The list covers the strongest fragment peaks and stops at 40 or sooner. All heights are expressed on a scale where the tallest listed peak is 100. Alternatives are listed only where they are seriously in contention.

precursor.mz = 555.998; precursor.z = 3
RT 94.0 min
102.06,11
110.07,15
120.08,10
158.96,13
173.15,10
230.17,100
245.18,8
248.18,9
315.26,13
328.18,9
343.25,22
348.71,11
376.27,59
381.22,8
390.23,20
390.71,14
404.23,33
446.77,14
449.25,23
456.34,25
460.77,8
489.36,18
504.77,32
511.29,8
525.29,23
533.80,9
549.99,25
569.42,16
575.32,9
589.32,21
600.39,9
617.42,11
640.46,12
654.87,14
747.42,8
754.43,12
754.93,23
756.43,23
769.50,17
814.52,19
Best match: not identified
Precursor neutral mass: 1664.972 Da

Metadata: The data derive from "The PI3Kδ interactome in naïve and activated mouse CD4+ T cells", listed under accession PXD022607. The sample derives from Mus musculus. Conditions of this sample: material: CD4+ T cell blasts; extract: streptavidin affinity purification; mixed: p110δ-AviTag vs control pull-down, unstimulated vs TCR-stimulated. The proteins were cleaved with trypsin. Peptides were fragmented with HCD and the spectra were recorded on Q Exactive Plus.